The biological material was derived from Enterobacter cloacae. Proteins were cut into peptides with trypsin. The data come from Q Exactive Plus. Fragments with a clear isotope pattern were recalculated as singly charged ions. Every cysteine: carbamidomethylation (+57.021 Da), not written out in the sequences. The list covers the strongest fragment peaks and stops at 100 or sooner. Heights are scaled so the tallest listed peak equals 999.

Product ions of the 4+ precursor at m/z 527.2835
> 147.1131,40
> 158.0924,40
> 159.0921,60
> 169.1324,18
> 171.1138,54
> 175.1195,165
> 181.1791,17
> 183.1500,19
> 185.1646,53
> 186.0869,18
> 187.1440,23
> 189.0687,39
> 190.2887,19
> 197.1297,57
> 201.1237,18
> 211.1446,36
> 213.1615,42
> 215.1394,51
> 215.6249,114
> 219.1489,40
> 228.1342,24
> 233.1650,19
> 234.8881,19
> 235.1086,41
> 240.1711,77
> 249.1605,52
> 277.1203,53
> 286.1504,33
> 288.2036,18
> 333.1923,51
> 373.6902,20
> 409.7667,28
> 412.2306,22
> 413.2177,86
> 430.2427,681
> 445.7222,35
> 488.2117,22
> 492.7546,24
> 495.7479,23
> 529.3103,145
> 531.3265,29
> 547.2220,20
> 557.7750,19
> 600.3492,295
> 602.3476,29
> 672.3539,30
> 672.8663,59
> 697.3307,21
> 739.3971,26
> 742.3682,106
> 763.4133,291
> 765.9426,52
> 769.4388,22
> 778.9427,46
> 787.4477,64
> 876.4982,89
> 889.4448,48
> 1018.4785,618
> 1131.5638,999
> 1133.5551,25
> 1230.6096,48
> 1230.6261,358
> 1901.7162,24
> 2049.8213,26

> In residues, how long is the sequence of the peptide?
Length: 19 residues.

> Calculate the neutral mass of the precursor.
Neutral mass = 4 × (m/z − 1.00728) = 2105.105 Da.

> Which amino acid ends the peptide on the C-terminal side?
The residue is arginine (R).

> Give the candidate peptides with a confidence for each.
GHHPELAFELVLYAVPASR 0.99

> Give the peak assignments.
ion	m/z
b10	1131.5638
y4	430.2427
b9	1018.4785
b11	1230.6261
y6	600.3492
y7	763.4133
y1	175.1195
y5	529.3103
y4^2	215.6249
b7	742.3682
y8	876.4982
y4-NH3	413.2177
int VP	197.1297
int AV	171.1138
int FE	277.1203
int LV-CO	185.1646
y14-H2O^2	765.9426
y3	333.1923
int LV	213.1615
int YA	235.1086
y1-NH3	158.0924
y4-H2O	412.2306
int VP-CO	169.1324